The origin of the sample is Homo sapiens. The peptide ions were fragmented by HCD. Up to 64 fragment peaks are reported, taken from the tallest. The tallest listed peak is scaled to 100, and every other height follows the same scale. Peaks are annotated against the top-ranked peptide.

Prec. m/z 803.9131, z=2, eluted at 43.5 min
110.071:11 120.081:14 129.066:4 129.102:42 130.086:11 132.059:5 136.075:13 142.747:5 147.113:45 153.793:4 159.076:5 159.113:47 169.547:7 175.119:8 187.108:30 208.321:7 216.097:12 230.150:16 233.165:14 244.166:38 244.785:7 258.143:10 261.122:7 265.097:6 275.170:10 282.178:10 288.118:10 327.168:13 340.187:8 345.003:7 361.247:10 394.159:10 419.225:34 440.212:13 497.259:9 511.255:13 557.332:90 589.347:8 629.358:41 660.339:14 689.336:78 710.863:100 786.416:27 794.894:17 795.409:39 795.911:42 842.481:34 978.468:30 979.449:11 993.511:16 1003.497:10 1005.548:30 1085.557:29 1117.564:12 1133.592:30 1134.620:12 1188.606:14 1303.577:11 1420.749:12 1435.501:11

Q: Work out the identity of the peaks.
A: y1+ +K (147.113); y2+ +Q (275.170); y4+ +SG (419.225); y6+ +PI (629.358); y8+ +GR (842.481); y9+ +Y (1005.548); y10+ +Q (1133.592); y12++ +GE (660.339); y13++ +T (710.863); b2+ +SV (187.108); b9+ (978.468); b11+ +PI (1188.606); y1-H2O+ (129.102); y1-NH3+ (130.086); y2-NH3+ (258.143); b4-H2O+ (327.168); a2+ (159.113); precursor-H2O++ (794.894); precursor-NH3++ (795.409); int TG (159.076); int TGE (288.118); Y immonium (136.075); precursor-NH3++ 13C (795.911)

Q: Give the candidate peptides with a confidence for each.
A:
1. SVTGEQYGRPISGQK - 99%